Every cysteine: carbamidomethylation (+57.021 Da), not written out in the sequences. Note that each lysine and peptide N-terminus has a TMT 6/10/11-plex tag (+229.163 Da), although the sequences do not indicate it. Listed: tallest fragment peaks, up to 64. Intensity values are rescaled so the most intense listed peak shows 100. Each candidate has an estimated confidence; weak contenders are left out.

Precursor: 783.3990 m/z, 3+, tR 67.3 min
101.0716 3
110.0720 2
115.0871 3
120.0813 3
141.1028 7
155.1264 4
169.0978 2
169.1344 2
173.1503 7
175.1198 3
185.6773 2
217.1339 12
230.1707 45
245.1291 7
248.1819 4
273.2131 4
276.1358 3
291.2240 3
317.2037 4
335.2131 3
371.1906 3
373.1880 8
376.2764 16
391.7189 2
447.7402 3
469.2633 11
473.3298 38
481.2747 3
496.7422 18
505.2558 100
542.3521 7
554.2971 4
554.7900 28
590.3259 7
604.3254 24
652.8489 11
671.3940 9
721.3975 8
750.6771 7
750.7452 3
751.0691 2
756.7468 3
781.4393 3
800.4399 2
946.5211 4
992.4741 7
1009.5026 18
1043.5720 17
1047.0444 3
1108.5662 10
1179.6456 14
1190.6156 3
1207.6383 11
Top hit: NHREQDVVPFQES[+79.9663]PK
Chance of being right: 99%
Elemental formula: C94[13C]8H161N26[15N]2O33P
Matched intensity: 80%
Backbone bonds with an ion: 8 of 14
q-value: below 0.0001
Organism: Mus musculus
Stretches of unproven order: N1-H2, R3-Q5, F10-S13
Interpreted peaks: 376.2764: y1; 473.3298: y2; 481.2747: b2; 447.7402: b5^2; 1009.5026: b6; 505.2558: b6^2; 1108.5662: b7; 554.7900: b7^2; 1207.6383: b8; 604.3254: b8^2; 652.8489: b9^2; 542.3521: y3-H3PO4; 671.3940: y4-H3PO4; 946.5211: y6-H3PO4; 1043.5720: y7-H3PO4; 992.4741: b6-NH3; 496.7422: b6-NH3^2; 1190.6156: b8-NH3; 1179.6456: a8; 750.7452: prec-H3PO4^3; 217.1339: internal PF-CO; 245.1291: internal PF; 276.1358: internal FQ; 373.1880: internal PFQ; 101.0716: imm Q; 110.0720: imm H; 120.0813: imm F; 230.1707: cleaved tag

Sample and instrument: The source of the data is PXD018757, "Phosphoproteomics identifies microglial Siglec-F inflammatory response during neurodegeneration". The sample originates from Mus musculus. Experimental condition: method: TMT labelled, phosphopeptide enrichment, LC-MS/MS. Digestion: trypsin. The data were collected using HCD fragmentation.